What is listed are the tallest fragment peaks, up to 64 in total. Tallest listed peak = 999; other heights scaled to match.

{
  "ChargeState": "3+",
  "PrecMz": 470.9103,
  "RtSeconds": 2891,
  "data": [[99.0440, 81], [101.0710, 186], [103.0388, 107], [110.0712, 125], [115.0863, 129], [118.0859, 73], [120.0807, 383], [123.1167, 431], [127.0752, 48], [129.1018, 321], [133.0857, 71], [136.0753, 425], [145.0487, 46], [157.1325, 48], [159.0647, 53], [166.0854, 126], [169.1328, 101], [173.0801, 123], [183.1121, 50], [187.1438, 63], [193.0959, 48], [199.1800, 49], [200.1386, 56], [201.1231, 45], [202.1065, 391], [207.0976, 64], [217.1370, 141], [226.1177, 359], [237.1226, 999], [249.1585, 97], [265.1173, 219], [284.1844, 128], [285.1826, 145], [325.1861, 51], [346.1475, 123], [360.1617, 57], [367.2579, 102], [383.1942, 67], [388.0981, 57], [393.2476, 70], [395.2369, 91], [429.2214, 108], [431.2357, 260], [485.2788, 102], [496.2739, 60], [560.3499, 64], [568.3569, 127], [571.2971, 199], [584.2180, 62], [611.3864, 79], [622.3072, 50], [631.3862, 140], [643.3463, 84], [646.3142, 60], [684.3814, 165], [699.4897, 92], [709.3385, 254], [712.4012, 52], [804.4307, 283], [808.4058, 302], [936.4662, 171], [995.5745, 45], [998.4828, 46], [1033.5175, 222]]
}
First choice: TYLPQVSHYRF [99%]
Modified residues: none | Molecular formula: C67H95N17O17 | Monoisotopic mass: 1409.7092 Da | Error: -0.1 ppm | Protein match: Exocyst complex component 6B (EXOC6B, Q9Y2D4) | Organism: Homo sapiens | Precursor neutral mass: 1409.709 Da | Order taken from the database: T1-Y2, H8-R10
Identified fragments: 166.0854 y1, 622.3072 y4, 709.3385 y5, 808.4058 y6, 936.4662 y7, 1033.5175 y8, 265.1173 b2, 237.1226 a2, 325.1861 PQV internal, 101.0710 imm. Q, 110.0712 imm. H, 120.0807 imm. F, 136.0753 imm. Y

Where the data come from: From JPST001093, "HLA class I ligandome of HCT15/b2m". Species: Homo sapiens. No enzymatic digestion preceded the measurement of these peptides. MS instrument: Q Exactive.